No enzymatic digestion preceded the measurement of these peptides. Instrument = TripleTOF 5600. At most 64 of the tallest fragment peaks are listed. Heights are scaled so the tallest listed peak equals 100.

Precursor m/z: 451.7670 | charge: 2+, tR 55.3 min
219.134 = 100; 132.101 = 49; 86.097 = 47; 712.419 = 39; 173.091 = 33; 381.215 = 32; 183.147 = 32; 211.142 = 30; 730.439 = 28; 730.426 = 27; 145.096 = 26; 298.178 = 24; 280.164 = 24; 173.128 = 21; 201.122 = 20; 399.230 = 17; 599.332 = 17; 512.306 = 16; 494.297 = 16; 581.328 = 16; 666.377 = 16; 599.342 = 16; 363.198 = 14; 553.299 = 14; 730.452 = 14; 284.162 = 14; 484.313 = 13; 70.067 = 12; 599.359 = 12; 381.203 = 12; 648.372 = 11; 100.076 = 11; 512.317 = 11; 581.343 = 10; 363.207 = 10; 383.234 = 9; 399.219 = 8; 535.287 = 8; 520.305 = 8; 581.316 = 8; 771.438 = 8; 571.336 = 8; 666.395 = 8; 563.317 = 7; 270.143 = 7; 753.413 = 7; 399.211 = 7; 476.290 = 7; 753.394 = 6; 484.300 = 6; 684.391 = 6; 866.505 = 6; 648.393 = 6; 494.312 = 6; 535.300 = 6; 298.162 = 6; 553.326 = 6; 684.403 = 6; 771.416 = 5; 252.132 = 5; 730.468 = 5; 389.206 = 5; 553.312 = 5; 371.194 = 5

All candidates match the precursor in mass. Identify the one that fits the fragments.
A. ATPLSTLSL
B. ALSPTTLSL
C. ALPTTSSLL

Option A. A count of matched b and y ions gives 9 for A, 4 for B and 4 for C.

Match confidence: 0.98
Peak annotations: 70.07 [Imm-P], 86.10 [Imm-L/I], 132.10 [y1], 145.10 [a2], 173.09 [b2], 183.15 [internal PL-28], 201.12 [y2-18], 211.14 [internal PL], 219.13 [y2], 252.13 [b3-18], 270.14 [b3], 280.16 [internal PLS-18], 298.18 [internal PLS], 383.23 [b4], 512.31 [internal PLSTL], 520.31 [y5], 553.30 [b6-18], 599.34 [internal PLSTLS], 666.38 [b7-18], 684.39 [b7], 712.42 [y7-18], 730.44 [y7], 753.41 [b8-18], 771.42 [b8]